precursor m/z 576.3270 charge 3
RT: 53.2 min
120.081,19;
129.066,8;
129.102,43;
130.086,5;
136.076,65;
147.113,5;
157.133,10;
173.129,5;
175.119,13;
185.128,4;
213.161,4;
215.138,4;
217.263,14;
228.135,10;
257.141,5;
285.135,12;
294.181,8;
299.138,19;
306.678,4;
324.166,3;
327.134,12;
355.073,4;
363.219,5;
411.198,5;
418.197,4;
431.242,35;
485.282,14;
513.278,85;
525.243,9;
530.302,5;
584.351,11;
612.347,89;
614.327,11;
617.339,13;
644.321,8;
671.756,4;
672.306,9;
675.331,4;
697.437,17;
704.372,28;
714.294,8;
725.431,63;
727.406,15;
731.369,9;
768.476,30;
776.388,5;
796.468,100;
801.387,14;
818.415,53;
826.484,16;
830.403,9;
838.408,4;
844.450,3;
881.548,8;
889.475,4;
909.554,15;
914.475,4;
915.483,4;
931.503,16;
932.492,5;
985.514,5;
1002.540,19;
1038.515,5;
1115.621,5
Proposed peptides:
#1 RINEVLALNSSVHFK, probability 99%
Formula: C77H127N23O22
Precursor mass error: +3.8 ppm
Backbone bonds with an ion: 10 of 14
Protein: ABC transporter ATP-binding protein (IGS65_003585, A0AAX1K4C0)
Protein positions: 324-338
Annotated peaks:
796.468  b(7)
612.347  b(5)
513.278  b(4)
725.431  b(6)
818.415  y(7)
129.102  y(1)-H2O
431.242  y(3)
768.476  a(7)
704.372  y(6)
120.081  imm. F
1002.540  y(9)
697.437  a(6)
931.503  y(8)
909.554  b(8)
485.282  a(4)
801.387  y(7)-NH3
617.339  y(5)
285.135  internal-HF
584.351  a(5)
228.135  internal-IN
157.133  internal-LA-CO
294.181  y(2)
147.113  y(1)
363.219  b(6)²⁺
411.198  internal-SSVH
985.514  y(9)-NH3
130.086  y(1)-NH3
1115.621  y(10)
257.141  b(4)²⁺
185.128  internal-LA
213.161  internal-VL
306.678  b(5)²⁺
915.483  y(8)-NH3 iso1
914.475  y(8)-NH3
324.166  internal-SVH

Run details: The sample was obtained from Streptococcus mutans serotype C. Sample conditions: material: cytoplasmic membrane; medium: Terleckyj defined medium; genotype: srtA deletion. The peptides result from digestion with trypsin. Recorded on Q Exactive HF.